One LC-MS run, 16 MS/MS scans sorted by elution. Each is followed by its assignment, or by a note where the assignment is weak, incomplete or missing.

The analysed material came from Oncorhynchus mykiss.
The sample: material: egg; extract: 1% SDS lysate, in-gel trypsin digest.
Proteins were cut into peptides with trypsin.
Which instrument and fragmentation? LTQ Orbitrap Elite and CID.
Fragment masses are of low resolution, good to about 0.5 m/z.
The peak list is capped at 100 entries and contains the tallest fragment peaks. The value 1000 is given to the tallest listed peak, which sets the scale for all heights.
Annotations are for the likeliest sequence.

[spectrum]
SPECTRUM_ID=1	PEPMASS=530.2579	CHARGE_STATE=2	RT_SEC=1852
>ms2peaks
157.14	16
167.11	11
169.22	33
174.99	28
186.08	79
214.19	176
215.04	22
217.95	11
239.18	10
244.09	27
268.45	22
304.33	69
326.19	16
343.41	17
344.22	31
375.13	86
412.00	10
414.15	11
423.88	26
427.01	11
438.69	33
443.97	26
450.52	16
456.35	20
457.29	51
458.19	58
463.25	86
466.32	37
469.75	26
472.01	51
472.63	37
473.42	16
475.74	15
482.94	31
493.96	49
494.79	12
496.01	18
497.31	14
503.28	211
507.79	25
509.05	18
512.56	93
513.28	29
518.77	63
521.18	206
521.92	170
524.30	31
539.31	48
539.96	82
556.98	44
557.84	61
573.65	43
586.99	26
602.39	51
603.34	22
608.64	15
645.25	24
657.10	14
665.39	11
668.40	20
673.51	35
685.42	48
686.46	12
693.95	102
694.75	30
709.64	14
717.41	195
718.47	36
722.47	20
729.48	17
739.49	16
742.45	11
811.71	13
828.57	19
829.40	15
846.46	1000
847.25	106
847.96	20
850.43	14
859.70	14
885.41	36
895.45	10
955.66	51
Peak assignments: {"846.46": "y7", "503.28": "y4", "521.18": "precursor-H2O++", "717.41": "y6", "214.19": "b2", "375.13": "y3", "186.08": "a2", "304.33": "y2", "458.19": "b4", "602.39": "y5", "539.31": "b5-H2O", "685.42": "b6", "885.41": "b8", "718.47": "y6 M+1", "423.88": "y7++", "603.34": "y5 M+1", "686.46": "b6 M+1"}
Interpretation: NVEDVQAER, probability 0.99
Intensity explained: 53%; Observed mass: 1058.501 Da

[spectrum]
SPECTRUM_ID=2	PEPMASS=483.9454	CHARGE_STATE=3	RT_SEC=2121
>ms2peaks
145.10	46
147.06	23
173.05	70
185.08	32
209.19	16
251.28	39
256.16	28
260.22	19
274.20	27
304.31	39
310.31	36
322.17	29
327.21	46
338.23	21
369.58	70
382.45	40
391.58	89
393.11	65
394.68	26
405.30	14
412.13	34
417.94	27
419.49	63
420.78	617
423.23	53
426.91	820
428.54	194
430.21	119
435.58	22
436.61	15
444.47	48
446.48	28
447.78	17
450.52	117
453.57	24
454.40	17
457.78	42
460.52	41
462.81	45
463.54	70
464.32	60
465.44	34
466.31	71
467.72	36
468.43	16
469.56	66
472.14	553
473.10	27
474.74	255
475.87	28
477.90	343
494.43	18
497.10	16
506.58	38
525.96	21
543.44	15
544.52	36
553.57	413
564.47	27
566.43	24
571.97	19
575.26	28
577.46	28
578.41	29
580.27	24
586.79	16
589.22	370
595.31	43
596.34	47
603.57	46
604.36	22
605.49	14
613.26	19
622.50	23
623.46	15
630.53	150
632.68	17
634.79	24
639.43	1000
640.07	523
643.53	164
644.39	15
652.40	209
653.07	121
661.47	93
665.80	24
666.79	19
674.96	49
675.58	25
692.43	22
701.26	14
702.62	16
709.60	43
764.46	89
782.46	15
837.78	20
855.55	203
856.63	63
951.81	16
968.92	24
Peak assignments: {"639.43": "y12++", "426.91": "y12+++", "553.57": "y10++", "589.22": "y11++", "477.90": "precursor-H2O+++", "652.40": "b13++", "855.55": "y8", "428.54": "y8++", "643.53": "b13-H2O++", "630.53": "y12-H2O++", "450.52": "y13+++", "173.05": "b2", "856.63": "y8 M+1", "674.96": "y13++", "327.21": "b4-H2O", "145.10": "a2", "595.31": "b6", "256.16": "b3-H2O", "274.20": "b3", "147.06": "y1", "692.43": "b7"}
Interpretation: TATAHLPGSRPTLK, probability 0.99
Intensity explained: 49%; Observed mass: 1448.814 Da

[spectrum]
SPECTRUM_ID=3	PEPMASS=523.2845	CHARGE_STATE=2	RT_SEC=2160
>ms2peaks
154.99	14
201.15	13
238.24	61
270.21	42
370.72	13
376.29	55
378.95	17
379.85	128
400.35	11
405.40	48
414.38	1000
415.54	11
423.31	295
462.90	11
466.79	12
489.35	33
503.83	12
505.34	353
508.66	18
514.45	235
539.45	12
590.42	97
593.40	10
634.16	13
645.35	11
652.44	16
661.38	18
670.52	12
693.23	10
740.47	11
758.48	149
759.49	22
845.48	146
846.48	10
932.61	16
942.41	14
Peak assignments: {"414.38": "y8-H2O++", "423.31": "y8++", "514.45": "precursor-H2O++", "758.48": "y7", "845.48": "y8", "379.85": "y7++", "590.42": "y5", "376.29": "y3", "270.21": "b3-H2O", "489.35": "y4", "759.49": "y7 M+1", "846.48": "y8 M+1"}
Interpretation: LSSPATLNSR, probability 0.95
Intensity explained: 75%; From protein: Trypsin (P00761); Observed mass: 1044.554 Da

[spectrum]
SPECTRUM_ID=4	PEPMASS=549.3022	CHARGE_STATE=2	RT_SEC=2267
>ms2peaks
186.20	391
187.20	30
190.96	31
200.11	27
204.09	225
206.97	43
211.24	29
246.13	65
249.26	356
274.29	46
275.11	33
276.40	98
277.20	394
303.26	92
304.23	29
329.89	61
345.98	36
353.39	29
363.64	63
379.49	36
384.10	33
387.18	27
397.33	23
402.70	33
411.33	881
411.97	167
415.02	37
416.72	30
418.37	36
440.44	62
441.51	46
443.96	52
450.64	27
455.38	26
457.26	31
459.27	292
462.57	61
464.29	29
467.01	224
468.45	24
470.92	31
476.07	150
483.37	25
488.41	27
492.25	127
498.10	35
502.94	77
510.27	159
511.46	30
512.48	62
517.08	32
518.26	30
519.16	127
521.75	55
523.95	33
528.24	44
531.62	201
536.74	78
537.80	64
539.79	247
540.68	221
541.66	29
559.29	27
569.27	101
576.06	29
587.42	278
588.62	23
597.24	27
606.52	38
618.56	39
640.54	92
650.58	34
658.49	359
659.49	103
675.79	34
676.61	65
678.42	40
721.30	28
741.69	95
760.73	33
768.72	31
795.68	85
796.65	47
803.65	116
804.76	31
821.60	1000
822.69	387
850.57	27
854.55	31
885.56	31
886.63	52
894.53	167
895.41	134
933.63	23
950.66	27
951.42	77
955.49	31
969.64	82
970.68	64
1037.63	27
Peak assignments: {"821.60": "y8", "411.33": "y8++", "277.20": "b2", "186.20": "y2-H2O", "822.69": "y8 M+1", "658.49": "y7", "249.26": "a2", "459.27": "y5", "587.42": "y6", "204.09": "y2", "467.01": "y9-H2O++", "894.53": "b8", "476.07": "y9++", "659.49": "y7 M+1", "303.26": "y3", "678.42": "b6-H2O", "950.66": "y9", "483.37": "a4", "588.62": "y6 M+1"}
Interpretation: FEYAKGVVGK, probability 0.98
Intensity explained: 54%; Observed mass: 1096.590 Da

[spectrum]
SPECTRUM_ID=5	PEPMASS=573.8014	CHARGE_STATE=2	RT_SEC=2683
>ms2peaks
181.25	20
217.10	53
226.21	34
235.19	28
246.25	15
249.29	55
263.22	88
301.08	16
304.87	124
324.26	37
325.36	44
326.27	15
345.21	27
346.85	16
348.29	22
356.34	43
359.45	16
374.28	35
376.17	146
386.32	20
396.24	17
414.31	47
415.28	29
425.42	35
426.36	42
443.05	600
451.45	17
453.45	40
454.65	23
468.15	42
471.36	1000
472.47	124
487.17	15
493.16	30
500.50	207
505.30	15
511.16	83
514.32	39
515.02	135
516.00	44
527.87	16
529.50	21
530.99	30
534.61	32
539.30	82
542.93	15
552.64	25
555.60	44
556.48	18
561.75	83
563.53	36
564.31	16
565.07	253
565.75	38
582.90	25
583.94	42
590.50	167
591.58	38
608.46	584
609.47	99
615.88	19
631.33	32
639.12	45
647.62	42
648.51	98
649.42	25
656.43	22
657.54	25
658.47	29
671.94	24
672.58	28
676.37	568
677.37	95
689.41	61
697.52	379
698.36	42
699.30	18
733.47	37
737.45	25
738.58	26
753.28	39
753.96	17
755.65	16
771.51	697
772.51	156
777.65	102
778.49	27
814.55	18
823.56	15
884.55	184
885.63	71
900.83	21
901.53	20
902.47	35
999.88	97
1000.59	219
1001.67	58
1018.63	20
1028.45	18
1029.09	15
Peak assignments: {"471.36": "y4", "771.51": "y6", "443.05": "y7++", "608.46": "y5", "676.37": "b5", "565.07": "precursor-H2O++", "1000.59": "b8", "500.50": "y8++", "884.55": "y7", "772.51": "y6 M+1", "376.17": "b3", "304.87": "y5++", "472.47": "y4 M+1", "609.47": "y5 M+1", "677.37": "b5 M+1", "263.22": "b2", "539.30": "b4", "885.63": "y7 M+1", "1001.67": "b8 M+1", "356.34": "y3-H2O", "374.28": "y3", "658.47": "b5-H2O", "235.19": "a2", "348.29": "a3", "386.32": "y6++", "901.53": "b7"}
Interpretation: FDIYHPQVK, probability 0.99
Intensity explained: 65%; Observed mass: 1145.588 Da

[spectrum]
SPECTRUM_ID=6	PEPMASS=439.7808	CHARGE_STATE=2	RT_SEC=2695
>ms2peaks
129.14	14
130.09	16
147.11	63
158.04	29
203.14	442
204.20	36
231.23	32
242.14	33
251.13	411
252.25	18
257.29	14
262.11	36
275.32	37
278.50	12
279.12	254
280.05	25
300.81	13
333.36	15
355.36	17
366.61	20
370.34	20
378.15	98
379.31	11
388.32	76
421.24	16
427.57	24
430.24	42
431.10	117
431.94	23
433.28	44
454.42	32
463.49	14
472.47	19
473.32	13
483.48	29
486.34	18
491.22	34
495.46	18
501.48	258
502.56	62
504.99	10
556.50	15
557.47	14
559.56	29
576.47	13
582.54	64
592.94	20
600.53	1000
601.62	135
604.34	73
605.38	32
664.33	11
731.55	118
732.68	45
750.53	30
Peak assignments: {"600.53": "y5", "251.13": "a2", "501.48": "y4", "279.12": "b2", "601.62": "y5 M+1", "731.55": "y6", "431.10": "precursor-H2O++", "378.15": "b3", "388.32": "y3", "604.34": "b5", "147.11": "y1", "502.56": "y4 M+1", "732.68": "y6 M+1", "275.32": "y2", "491.22": "b4", "605.38": "b5 M+1", "379.31": "b3 M+1"}
Interpretation: FMVLLKK, probability 0.95
Intensity explained: 69%; Observed mass: 877.547 Da

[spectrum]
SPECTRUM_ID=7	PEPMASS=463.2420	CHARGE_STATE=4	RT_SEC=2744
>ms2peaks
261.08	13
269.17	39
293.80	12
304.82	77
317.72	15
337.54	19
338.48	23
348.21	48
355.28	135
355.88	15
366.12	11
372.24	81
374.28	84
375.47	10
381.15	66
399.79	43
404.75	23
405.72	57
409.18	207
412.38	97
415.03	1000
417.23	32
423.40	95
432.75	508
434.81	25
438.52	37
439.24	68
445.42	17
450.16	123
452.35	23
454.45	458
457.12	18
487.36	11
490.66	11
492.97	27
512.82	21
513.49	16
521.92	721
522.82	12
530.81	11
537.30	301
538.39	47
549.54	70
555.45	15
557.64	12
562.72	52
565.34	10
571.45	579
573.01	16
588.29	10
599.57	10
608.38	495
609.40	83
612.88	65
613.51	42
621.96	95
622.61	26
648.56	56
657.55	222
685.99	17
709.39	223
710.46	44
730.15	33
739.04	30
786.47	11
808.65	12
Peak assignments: {"415.03": "b11+++", "521.92": "b9++", "571.45": "b10++", "608.38": "y5", "537.30": "y4", "709.39": "y6", "657.55": "b12++", "355.28": "y6++", "621.96": "b11++", "374.28": "y3", "609.40": "y5 M+1", "538.39": "y4 M+1", "710.46": "y6 M+1", "739.04": "b13++", "452.35": "b4", "375.47": "y3 M+1"}
Interpretation: ADHKIEGYQVTAYLNK, probability 0.99
Intensity explained: 59%; Observed mass: 1848.939 Da

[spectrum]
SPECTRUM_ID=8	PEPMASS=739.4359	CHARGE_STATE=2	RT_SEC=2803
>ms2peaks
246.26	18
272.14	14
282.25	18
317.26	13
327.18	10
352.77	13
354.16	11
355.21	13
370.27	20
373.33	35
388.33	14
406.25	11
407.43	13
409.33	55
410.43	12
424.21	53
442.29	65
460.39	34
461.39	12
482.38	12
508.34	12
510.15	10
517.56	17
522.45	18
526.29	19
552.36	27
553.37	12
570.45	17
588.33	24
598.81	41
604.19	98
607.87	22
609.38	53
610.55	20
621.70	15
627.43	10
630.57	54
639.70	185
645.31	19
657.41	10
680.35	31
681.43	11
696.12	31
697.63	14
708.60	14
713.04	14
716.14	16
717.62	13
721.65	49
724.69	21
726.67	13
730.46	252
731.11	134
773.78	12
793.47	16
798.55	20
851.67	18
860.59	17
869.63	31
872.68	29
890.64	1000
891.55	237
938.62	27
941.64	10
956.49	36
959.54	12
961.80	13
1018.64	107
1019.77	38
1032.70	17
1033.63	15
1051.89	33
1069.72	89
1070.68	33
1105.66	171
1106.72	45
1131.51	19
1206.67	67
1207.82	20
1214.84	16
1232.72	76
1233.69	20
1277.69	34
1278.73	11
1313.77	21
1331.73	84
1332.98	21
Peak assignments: {"890.64": "y8", "730.46": "precursor-H2O++", "891.55": "y8 M+1", "639.70": "y12++", "1105.66": "y10", "1018.64": "y9", "604.19": "y11++", "1069.72": "b11", "1331.73": "b13", "1232.72": "b12", "1206.67": "y11", "442.29": "b5-H2O", "409.33": "y3", "609.38": "y5", "1106.72": "y10 M+1", "1019.77": "y9 M+1", "956.49": "b10", "373.33": "b4", "460.39": "b5", "1277.69": "y12", "1070.68": "b11 M+1", "869.63": "b9", "680.35": "y6", "696.12": "y13++", "872.68": "y8-H2O", "938.62": "b10-H2O", "588.33": "b6", "1313.77": "b13-H2O", "798.55": "b8", "1207.82": "y11 M+1", "1233.69": "b12 M+1", "610.55": "y5 M+1", "461.39": "b5 M+1", "410.43": "y3 M+1", "681.43": "y6 M+1", "1278.73": "y12 M+1"}
Interpretation: SLATSKPLASIYVK, probability 0.99
Intensity explained: 75%; Observed mass: 1476.857 Da

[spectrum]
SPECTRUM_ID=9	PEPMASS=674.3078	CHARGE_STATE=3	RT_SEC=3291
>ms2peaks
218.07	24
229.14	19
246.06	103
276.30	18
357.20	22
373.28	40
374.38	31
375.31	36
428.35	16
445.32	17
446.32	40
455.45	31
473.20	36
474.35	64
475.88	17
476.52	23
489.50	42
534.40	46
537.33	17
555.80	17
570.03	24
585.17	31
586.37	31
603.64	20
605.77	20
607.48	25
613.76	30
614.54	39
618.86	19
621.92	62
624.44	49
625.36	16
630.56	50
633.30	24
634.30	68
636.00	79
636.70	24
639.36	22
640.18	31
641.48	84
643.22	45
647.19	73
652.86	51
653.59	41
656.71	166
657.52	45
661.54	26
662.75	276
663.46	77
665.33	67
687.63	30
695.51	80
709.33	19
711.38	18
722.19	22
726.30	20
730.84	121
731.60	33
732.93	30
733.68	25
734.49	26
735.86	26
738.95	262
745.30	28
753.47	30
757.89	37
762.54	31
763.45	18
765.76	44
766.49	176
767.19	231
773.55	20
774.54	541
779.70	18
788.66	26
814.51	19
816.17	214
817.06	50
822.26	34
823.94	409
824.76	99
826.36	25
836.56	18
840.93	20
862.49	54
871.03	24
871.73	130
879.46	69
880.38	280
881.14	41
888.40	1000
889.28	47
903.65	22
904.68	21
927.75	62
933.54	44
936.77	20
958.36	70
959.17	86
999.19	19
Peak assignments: none made
Interpretation: unassigned
Observed mass: 2019.902 Da

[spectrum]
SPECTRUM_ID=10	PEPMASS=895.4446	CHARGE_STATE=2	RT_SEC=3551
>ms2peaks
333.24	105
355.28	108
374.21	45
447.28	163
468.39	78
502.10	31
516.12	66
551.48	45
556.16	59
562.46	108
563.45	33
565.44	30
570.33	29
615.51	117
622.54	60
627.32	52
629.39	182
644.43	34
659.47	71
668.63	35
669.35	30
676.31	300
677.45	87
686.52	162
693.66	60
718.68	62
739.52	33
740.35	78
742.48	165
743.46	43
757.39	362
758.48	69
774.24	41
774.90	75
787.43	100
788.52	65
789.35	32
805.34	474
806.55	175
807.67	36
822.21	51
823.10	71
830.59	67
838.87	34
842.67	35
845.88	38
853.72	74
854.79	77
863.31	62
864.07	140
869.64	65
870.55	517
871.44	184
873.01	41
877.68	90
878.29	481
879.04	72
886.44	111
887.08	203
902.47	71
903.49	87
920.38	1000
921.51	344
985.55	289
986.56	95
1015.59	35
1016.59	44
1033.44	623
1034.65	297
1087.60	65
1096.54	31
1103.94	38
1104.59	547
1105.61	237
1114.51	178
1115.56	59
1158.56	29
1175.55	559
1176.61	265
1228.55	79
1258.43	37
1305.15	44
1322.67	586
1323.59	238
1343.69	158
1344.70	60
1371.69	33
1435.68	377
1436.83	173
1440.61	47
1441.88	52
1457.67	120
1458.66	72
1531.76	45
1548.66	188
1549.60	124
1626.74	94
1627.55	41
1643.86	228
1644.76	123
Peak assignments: {"920.38": "y7", "1033.44": "y8", "1322.67": "y11", "1175.55": "y10", "1104.59": "y9", "870.55": "b8", "805.34": "y6", "1435.68": "y12", "757.39": "b7", "921.51": "y7 M+1", "676.31": "y5", "985.55": "b9", "1176.61": "y10 M+1", "1323.59": "y11 M+1", "1105.61": "y9 M+1", "1643.86": "b14", "1548.66": "y13", "871.44": "b8 M+1", "1114.51": "b10", "1436.83": "y12 M+1", "447.28": "y3", "686.52": "b6", "1343.69": "b12", "1549.60": "y13 M+1", "1644.76": "b14 M+1", "1457.67": "b13", "615.51": "b5", "886.44": "precursor-H2O++", "355.28": "b3", "562.46": "y4", "333.24": "y2", "787.43": "y6-H2O", "986.56": "b9 M+1", "1626.74": "b14-NH3", "677.45": "y5 M+1", "1228.55": "b11", "740.35": "b7-NH3", "468.39": "b4", "774.90": "y13++", "1458.66": "b13 M+1", "902.47": "y7-H2O", "758.48": "b7 M+1", "788.52": "y6-H2O M+1", "1344.70": "b12 M+1", "1115.56": "b10 M+1", "1440.61": "b13-NH3", "1531.76": "y13-NH3", "1627.55": "b14-NH3 M+1", "838.87": "y14++", "563.45": "y4 M+1", "739.52": "b7-H2O", "1096.54": "b10-H2O", "669.35": "b6-NH3", "1158.56": "y10-NH3"}
Interpretation: LQIIM[+15.9949]AALDENDNWK, probability 0.99
Intensity explained: 74%; Observed mass: 1788.875 Da

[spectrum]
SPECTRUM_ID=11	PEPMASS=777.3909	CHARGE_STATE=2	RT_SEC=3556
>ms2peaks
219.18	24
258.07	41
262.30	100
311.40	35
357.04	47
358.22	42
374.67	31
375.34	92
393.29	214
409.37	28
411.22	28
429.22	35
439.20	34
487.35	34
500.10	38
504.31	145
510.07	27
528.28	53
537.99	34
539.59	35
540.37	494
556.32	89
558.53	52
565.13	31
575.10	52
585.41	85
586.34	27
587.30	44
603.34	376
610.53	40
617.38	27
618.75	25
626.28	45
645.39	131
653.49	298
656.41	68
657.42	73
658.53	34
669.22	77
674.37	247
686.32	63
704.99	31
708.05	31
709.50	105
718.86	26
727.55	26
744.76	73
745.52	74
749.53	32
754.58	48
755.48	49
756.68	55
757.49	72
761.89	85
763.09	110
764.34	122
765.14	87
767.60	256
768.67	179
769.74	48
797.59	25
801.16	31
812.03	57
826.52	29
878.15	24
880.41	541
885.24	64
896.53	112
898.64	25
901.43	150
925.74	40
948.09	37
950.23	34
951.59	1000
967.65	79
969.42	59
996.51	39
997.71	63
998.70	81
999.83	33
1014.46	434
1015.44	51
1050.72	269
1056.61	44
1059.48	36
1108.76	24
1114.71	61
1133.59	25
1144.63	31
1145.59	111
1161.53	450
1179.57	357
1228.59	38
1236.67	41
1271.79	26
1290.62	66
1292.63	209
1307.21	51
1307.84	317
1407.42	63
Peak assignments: {"951.59": "y8", "880.41": "y7", "540.37": "y4", "1161.53": "b10", "1014.46": "b9", "603.34": "b5", "1179.57": "y10", "1307.84": "y11", "653.49": "y5", "1050.72": "y9", "674.37": "b6", "393.29": "y3", "1292.63": "b11", "901.43": "b8", "504.31": "b4", "645.39": "y11-H2O++", "764.34": "y6-NH3", "262.30": "y2", "375.34": "b3", "585.41": "b5-H2O", "657.42": "b6-NH3", "656.41": "b6-H2O", "997.71": "b9-NH3", "1015.44": "b9 M+1", "755.48": "b7-H2O", "996.51": "b9-H2O", "658.53": "b6-NH3 M+1", "487.35": "b4-NH3", "1144.63": "b10-NH3", "219.18": "a2"}
Interpretation: M[+15.9949]VQEVAVQLFMDK, probability 0.99
Intensity explained: 64%; Observed mass: 1552.767 Da

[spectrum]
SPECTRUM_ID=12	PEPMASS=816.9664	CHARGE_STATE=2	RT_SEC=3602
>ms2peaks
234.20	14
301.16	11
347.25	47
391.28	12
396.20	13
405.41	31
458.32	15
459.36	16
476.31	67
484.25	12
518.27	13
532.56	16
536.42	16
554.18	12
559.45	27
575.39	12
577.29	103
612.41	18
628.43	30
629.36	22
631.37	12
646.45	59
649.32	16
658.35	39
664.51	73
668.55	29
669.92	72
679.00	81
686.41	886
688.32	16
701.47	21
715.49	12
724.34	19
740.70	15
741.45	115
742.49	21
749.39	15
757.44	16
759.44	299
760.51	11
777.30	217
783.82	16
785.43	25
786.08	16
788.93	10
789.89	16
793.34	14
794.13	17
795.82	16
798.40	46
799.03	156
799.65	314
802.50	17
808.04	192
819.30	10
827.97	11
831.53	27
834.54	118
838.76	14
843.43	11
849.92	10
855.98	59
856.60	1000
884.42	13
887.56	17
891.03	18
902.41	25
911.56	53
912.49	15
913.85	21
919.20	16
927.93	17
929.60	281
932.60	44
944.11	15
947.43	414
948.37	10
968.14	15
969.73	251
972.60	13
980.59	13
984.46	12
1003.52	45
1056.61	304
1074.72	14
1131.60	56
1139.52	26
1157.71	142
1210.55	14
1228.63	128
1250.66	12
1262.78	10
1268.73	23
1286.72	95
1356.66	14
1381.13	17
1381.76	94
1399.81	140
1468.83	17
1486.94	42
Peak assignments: {"856.60": "y8", "686.41": "y6", "947.43": "b9", "799.65": "y7", "1056.61": "y10", "759.44": "b7-H2O", "929.60": "b9-H2O", "969.73": "y9", "777.30": "b7", "808.04": "precursor-H2O++", "1157.71": "y11 or b11", "1399.81": "b13", "1228.63": "y12", "834.54": "b8", "577.29": "b5", "1286.72": "b12", "1381.76": "b13-H2O", "679.00": "y13++", "664.51": "b6", "669.92": "y13-H2O++", "646.45": "b6-H2O", "347.25": "y3", "1486.94": "b14", "405.41": "b3", "668.55": "y6-H2O", "559.45": "b5-H2O", "1268.73": "b12-H2O", "948.37": "b9 M+1"}
Interpretation: YIQATSLGLPLEISK, probability 0.99
Intensity explained: 77%; Observed mass: 1631.918 Da

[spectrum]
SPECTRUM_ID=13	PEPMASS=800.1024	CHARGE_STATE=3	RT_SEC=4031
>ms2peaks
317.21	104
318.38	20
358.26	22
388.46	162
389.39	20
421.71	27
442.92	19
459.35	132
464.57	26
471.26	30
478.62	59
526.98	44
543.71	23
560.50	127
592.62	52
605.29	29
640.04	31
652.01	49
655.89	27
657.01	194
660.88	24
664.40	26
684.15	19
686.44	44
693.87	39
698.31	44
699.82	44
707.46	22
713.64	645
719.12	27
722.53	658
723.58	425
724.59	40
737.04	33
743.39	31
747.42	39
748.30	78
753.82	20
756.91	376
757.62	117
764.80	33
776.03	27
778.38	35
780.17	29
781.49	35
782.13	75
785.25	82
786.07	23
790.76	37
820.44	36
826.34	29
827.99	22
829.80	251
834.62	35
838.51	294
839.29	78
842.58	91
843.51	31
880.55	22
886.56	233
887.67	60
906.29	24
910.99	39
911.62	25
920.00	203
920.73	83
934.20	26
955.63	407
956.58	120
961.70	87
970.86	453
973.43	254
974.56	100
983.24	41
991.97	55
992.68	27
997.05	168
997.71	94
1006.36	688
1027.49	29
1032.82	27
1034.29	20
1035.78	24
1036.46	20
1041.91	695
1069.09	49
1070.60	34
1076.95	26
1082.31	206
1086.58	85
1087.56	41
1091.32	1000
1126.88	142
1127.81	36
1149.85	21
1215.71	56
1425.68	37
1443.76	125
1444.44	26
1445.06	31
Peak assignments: {"1091.32": "b20++", "1041.91": "b19++", "1006.36": "b18++", "722.53": "y13++", "713.64": "b13++", "970.86": "b17++", "955.63": "b9", "756.91": "b14++", "838.51": "b15++", "973.43": "y9", "829.80": "b15-H2O++", "886.56": "y8", "1082.31": "b20-H2O++", "920.00": "b16++", "657.01": "b12++", "997.05": "b18-H2O++", "388.46": "y4", "1126.88": "b21++", "459.35": "y5", "560.50": "y6", "1443.76": "y13", "956.58": "b9 M+1", "317.21": "y3", "974.56": "y9 M+1", "842.58": "b8", "961.70": "b17-H2O++", "1086.58": "y10", "887.67": "y8 M+1", "1215.71": "y11", "592.62": "b11++", "686.44": "b6", "1087.56": "y10 M+1", "843.51": "b8 M+1"}
Interpretation: RIFPTAVGLPMELSYYTAAVAK, probability 0.99
Intensity explained: 74%; Observed mass: 2397.285 Da

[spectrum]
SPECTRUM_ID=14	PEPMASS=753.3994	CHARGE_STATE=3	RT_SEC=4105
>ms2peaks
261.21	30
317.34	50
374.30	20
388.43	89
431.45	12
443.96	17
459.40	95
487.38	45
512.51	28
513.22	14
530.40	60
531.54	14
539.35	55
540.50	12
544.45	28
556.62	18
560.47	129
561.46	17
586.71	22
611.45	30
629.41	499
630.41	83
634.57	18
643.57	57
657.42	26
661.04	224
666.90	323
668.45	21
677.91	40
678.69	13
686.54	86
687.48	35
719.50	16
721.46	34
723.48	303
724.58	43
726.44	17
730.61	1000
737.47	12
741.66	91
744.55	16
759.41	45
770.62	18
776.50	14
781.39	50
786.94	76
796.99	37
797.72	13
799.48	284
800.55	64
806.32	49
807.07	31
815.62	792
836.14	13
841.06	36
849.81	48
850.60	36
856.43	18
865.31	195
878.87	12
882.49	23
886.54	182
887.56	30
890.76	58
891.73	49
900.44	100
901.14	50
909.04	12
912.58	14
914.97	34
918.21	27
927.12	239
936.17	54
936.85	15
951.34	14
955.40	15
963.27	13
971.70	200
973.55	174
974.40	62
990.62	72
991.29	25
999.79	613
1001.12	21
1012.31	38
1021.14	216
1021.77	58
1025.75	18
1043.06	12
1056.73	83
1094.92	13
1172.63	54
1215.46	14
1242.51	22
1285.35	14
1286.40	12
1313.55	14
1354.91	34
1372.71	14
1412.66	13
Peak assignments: {"730.61": "y13++", "815.62": "y15++", "999.79": "y19++", "629.41": "b6", "723.48": "y7", "799.48": "b8", "927.12": "b17-H2O++", "1021.14": "b19++", "971.70": "b18++", "865.31": "y16++", "886.54": "y8", "973.55": "y9", "560.47": "y6", "900.44": "b16++ or y17++", "459.40": "y5", "388.43": "y4", "686.54": "b7", "1056.73": "b20++", "630.41": "b6 M+1", "786.94": "y14++", "990.62": "y19-H2O++", "800.55": "b8 M+1", "974.40": "y9 M+1", "530.40": "b5", "643.57": "b12++", "1172.63": "b11", "936.17": "b17++", "317.34": "y3", "487.38": "y9++", "724.58": "y7 M+1", "677.91": "b13-H2O++", "841.06": "b15-H2O++", "687.48": "b7 M+1", "721.46": "y13-H2O++", "887.56": "y8 M+1", "261.21": "b2", "611.45": "b6-H2O", "668.45": "b7-H2O", "561.46": "y6 M+1", "531.54": "b5 M+1"}
Interpretation: IFPTAVGLPM[+15.9949]ELSYYTAAVAK, probability 0.95
Intensity explained: 76%; Observed mass: 2257.176 Da

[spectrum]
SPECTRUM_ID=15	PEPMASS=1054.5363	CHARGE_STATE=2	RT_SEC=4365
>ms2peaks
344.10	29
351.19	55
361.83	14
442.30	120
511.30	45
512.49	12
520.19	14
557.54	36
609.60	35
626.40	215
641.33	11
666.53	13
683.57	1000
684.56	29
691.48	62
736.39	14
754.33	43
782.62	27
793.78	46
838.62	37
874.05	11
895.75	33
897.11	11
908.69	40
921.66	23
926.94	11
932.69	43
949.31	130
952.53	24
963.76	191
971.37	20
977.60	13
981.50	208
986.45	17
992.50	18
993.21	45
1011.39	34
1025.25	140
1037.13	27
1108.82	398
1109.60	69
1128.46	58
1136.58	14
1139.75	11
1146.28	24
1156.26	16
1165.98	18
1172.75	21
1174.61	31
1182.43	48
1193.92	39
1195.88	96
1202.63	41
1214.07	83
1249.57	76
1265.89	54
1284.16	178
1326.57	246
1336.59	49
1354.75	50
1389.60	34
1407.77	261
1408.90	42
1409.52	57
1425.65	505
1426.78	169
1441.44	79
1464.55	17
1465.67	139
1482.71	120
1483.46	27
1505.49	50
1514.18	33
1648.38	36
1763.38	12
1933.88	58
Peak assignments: {"683.57": "y7", "1425.65": "b13", "1407.77": "b13-H2O", "1326.57": "b12", "626.40": "y6", "1426.78": "b13 M+1", "1465.67": "b14-NH3", "442.30": "y4", "1482.71": "b14", "1128.46": "a10", "1933.88": "b19", "1354.75": "y14", "511.30": "y5-H2O", "754.33": "b6", "1408.90": "b13-H2O M+1", "684.56": "y7 M+1", "782.62": "y8", "952.53": "y10", "512.49": "y5-H2O M+1"}
Interpretation: DYNTFITAETGLVGPSPAVR, probability 0.99
Intensity explained: 51%; Observed mass: 2107.058 Da

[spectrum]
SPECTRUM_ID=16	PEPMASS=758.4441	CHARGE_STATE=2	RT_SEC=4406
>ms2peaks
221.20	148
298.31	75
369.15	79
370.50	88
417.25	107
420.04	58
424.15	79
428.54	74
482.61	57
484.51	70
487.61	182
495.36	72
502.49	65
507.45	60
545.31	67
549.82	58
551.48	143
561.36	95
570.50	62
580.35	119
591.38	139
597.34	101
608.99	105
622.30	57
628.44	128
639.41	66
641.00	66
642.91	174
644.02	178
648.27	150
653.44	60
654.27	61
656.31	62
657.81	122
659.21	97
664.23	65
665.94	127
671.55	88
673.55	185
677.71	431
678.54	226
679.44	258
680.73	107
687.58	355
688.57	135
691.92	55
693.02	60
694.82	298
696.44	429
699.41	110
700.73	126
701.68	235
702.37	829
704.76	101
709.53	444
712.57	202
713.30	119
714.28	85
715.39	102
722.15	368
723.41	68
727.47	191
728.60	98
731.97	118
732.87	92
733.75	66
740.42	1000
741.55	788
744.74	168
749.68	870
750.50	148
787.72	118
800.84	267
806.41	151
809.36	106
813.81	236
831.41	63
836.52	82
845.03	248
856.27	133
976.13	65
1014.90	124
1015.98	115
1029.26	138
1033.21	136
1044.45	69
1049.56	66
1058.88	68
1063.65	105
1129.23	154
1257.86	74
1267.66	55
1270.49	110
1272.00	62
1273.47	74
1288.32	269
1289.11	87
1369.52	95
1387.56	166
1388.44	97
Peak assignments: none made
Interpretation: unidentified
Observed mass: 1514.874 Da